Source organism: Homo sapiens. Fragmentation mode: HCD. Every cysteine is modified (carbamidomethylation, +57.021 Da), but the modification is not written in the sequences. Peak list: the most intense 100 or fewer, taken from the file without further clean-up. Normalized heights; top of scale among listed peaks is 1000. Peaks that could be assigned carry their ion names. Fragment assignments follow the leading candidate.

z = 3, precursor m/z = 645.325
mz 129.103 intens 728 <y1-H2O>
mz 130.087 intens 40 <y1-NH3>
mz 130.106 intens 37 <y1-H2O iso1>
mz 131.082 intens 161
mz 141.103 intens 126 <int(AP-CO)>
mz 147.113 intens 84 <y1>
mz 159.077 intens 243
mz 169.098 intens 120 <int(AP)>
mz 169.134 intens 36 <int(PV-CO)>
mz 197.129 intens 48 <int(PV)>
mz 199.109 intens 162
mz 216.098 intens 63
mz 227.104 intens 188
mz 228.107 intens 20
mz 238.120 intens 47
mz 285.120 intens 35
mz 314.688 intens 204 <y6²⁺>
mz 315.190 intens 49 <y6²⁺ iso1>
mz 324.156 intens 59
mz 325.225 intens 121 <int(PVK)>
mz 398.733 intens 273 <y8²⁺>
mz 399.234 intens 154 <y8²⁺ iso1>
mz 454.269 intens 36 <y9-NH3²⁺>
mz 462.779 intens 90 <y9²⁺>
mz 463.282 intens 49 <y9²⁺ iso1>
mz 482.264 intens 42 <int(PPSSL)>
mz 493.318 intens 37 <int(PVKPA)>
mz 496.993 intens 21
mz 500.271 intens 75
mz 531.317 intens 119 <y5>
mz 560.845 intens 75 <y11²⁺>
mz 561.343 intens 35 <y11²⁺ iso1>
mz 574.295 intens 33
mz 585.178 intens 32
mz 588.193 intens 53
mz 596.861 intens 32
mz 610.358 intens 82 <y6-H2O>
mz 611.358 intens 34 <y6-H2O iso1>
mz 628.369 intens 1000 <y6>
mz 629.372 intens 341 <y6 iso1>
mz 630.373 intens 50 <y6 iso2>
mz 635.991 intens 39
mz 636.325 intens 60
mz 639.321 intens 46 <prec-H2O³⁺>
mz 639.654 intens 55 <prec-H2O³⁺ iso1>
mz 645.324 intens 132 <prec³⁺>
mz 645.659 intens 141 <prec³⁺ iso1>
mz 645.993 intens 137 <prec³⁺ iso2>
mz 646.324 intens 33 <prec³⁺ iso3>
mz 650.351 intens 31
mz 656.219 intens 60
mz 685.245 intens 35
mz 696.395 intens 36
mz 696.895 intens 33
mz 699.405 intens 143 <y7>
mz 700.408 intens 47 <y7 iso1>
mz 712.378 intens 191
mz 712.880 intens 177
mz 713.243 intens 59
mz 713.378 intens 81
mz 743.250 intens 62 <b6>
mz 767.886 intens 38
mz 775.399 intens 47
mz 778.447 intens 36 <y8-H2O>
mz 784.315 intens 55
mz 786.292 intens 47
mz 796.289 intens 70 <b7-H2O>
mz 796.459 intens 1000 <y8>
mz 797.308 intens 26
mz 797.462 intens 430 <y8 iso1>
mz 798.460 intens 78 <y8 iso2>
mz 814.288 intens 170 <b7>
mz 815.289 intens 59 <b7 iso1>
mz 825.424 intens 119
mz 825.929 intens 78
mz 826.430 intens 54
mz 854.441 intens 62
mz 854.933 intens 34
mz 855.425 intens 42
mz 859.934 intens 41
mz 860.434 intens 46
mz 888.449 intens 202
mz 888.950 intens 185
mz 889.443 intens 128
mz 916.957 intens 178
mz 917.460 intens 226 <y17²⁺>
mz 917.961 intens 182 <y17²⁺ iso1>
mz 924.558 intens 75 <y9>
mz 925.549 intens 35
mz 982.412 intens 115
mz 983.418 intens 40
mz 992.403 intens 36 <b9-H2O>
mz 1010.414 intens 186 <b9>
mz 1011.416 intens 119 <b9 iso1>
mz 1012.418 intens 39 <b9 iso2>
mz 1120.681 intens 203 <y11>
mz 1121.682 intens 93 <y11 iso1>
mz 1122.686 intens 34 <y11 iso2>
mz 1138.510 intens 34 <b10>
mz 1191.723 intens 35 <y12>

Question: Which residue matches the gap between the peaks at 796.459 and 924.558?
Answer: Here the gap is 128.099, a match for lysine (K) with its residue mass of 128.095.

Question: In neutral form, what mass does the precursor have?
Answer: First m/z − 1.00728, then × 3: 1932.953 Da.

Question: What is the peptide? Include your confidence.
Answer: (carb)-GCPQPCAPVKPAPPSSLK (90%)

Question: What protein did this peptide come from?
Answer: Rhophilin-1 (RHPN1, Q8TCX5), residues 648 to 665.

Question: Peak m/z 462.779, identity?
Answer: m/z 462.779, ion y9²⁺, the last 9 residues (KPAPPSSLK), charge 2+.